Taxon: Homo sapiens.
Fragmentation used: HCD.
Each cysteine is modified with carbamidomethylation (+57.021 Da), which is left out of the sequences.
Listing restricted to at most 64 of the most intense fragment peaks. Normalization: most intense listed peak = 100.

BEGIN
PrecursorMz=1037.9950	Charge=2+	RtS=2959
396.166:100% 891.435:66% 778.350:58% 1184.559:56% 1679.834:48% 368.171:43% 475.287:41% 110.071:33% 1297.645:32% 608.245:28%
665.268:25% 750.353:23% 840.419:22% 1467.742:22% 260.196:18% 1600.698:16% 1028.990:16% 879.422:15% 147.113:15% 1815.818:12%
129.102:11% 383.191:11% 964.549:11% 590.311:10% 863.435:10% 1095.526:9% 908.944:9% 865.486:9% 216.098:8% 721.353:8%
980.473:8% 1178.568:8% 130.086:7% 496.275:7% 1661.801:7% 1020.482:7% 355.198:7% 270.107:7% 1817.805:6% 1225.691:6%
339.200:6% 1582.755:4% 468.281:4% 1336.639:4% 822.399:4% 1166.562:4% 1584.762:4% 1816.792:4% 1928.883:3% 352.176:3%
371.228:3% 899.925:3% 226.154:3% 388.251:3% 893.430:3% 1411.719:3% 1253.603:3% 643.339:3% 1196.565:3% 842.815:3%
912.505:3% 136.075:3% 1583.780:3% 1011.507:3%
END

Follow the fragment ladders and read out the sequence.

For the precursor at m/z 1037.9950 in charge state 2+, the neutral mass is 2073.975 Da.

With water plus a proton (19.018) as the starting point, the y ladder from the C-terminus reads:
y1 147.113: +128.095 = K
y2 260.196: +113.083 = L/I
y3 388.251: +128.055 = Q
y4 475.287: +87.036 = S
y5 590.311: +115.024 = D
y6 721.353: +131.042 = M
y7 822.399: +101.046 = T
y8 879.422: +57.023 = G
y9 980.473: +101.051 = T
y11 1184.559: +204.086 = tentatively F + G, order unknown
y12 1297.645: +113.086 = L/I
y14 1467.742: +170.097 = tentatively A + V, or G + L/I, order unknown
y15 1582.755: +115.013 = D
Between the last y ion and the whole peptide (MH+): 492.23 = a gap, not read here

With a proton (1.007) as the starting point, the b ladder from the N-terminus reads:
b? 396.166: +395.159 = a gap, not read here
b? 608.245: +212.079 = tentatively D + P, order unknown
b? 665.268: +57.023 = G
b? 778.350: +113.082 = L/I
b? 891.435: +113.085 = L/I
b? 1095.526: +204.091 = tentatively F + G, order unknown
b? 1196.565: +101.039 = T
b? 1253.603: +57.038 = G
b? 1600.698: +347.095 = a gap, not read here
b? 1928.883: +328.185 = a gap, not read here
MH+ - H2O - last b ion: 128.09 = K

b 396.166 plus y 1582.755 differs from the neutral mass plus two protons by 97.07 = P

Putting the steps together: [gap 395.159]PDGLL[gap 204.091]TGTMDSQLK. This is not a full sequence. L is written for L/I.

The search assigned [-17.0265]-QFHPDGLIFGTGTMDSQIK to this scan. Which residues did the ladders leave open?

[-17.0265]-QFH accounts for the 395.159 gap (calc. 395.159).
FG accounts for the 204.091 gap (calc. 204.090).
Peptide mass: 2073.983 Da (calculated).

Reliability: 0.99
Ion assignments:
imm H: 110.071
y(1)-H2O: 129.102
y(1)-NH3: 130.086
y(1): 147.113
internal SQ: 216.098
y(2): 260.196
internal PDG: 270.107
a(3): 368.171
y(3)-NH3: 371.228
internal PDGL: 383.191
y(3): 388.251
b(3): 396.166
y(4): 475.287
internal PDGLI: 496.275
y(5): 590.311
b(5): 608.245
internal PDGLIF: 643.339
b(6): 665.268
y(6): 721.353
a(7): 750.353
b(7): 778.350
y(7): 822.399
y(16) 2+: 840.419
a(8): 863.435
y(8): 879.422
b(8): 891.435
y(17) 2+: 908.944
y(9): 980.473
b(9)-H2O: 1020.482
precursor-H2O 2+: 1028.990
b(10): 1095.526
y(11)-H2O: 1166.562
b(11)-H2O: 1178.568
y(11): 1184.559
b(11): 1196.565
b(12): 1253.603
y(12): 1297.645
b(13)-H2O: 1336.639
y(14): 1467.742
y(15): 1582.755
b(15): 1600.698
y(16)-H2O: 1661.801
y(16): 1679.834
b(17): 1815.818
b(18): 1928.883